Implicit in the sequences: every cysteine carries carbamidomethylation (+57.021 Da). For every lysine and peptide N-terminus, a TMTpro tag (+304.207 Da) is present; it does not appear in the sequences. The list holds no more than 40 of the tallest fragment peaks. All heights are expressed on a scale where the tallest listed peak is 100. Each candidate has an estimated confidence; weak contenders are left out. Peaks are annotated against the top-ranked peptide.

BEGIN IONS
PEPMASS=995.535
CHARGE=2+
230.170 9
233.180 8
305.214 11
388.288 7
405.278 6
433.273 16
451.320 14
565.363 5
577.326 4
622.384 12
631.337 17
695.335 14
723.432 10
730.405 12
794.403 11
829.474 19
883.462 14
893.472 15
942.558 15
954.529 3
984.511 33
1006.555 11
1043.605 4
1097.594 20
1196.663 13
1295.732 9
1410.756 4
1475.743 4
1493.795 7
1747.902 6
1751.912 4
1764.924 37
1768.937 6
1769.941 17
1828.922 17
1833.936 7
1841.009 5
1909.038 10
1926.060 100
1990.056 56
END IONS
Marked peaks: intact tag = 305.214; a1 = 405.278; b1 = 433.273; y1 = 451.320; y2 = 565.363; y3 = 622.384; b3-CH4SO = 631.337; b3 = 695.335; y4 = 723.432; b4-CH4SO = 730.405; b4 = 794.403; b5-CH4SO = 829.474; y5 = 883.462; b5 = 893.472; b6-CH4SO = 942.558; y6 = 984.511; b6 = 1006.555; b7-CH4SO = 1043.605; y7 = 1097.594; y8 = 1196.663; y9 = 1295.732; y10 = 1410.756; b11-CH4SO = 1475.743; y11-CH4SO = 1493.795; parent = 1990.056
Match: QM(+15.99)DVVITCTGNK - 0.99
Modified residues: oxidation on M2 | Matched intensity: 59% | Cleavages seen: 11 of 11 | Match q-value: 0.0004 | Taxon: Python bivittatus | Measured neutral mass: 1989.055 Da

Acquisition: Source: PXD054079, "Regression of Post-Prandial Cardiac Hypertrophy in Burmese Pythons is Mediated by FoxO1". The analysed material came from Python bivittatus. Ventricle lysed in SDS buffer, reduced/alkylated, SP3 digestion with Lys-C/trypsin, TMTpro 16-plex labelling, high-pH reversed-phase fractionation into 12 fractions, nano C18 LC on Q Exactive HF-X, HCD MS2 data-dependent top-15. Conditions of this sample: material: heart ventricle tissue; mixed: pooled feeding timepoints (TMT multiplex). The enzyme used for digestion was trypsin. Analysis was carried out on Q Exactive HF-X. Charge deconvolution was applied to those fragments whose charge was readable.